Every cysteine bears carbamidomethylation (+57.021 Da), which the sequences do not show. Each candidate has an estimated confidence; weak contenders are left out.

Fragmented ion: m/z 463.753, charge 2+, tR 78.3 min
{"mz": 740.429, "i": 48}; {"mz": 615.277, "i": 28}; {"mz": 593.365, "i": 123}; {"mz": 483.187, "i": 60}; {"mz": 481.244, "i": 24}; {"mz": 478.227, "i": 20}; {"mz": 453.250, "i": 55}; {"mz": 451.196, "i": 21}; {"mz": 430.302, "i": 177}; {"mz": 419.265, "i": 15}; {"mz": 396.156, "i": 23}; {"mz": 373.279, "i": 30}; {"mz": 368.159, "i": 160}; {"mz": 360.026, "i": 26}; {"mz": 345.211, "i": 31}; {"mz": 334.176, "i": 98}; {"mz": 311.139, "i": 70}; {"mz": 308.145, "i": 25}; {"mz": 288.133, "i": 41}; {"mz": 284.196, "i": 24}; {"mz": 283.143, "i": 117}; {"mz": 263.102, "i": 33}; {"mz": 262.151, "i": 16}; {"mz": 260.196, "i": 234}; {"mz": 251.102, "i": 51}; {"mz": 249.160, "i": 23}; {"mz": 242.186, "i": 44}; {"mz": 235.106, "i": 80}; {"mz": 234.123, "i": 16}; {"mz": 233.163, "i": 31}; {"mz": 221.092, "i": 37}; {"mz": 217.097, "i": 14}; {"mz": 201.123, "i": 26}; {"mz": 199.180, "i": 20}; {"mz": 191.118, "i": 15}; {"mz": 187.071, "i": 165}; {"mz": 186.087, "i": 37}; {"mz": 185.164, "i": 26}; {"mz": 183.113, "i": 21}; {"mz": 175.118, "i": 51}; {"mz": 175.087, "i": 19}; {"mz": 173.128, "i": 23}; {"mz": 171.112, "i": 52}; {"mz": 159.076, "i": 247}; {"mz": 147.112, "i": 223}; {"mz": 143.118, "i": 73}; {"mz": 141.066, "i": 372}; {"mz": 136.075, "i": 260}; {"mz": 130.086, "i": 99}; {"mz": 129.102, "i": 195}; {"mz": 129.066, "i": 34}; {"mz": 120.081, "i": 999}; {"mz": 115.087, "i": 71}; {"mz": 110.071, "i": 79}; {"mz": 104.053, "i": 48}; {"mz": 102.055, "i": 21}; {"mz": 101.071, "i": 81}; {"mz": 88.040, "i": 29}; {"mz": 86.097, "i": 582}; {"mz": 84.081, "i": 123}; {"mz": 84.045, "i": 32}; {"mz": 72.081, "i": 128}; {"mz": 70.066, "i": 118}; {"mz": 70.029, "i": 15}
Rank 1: ADFYGILK (very strong)
Mods: none | Molecular formula: C45H67N9O12 | Explained intensity: 72% | Measured neutral mass: 925.491 Da | Order not fixed by the main ion series: A1-D2
Ions assigned: imm. K-NH3 84.081; imm. L/I 86.097; imm. D 88.040; imm. F 120.081; y1-H2O 129.102; y1-NH3 130.086; imm. Y 136.075; internal GI-CO 143.118; y1 147.112; a2 159.076; internal GI 171.112; b2 187.071; internal YG 221.092; internal DF-CO 235.106; y2-H2O 242.186; y2 260.196; internal DF 263.102; internal FY-CO 283.143; internal GIL 284.196; internal FY 311.139; internal YGI 334.176; internal FYG 368.159; y3 373.279; y4 430.302; internal FYGI 481.244; internal DFYG 483.187; y5 593.365; y6 740.429

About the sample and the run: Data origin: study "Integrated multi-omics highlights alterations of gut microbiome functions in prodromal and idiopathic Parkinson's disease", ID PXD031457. Conditions of this sample: organism: human gut metagenome; material: feces. For digestion, trypsin was used. Mass spectrometer used: Q Exactive HF.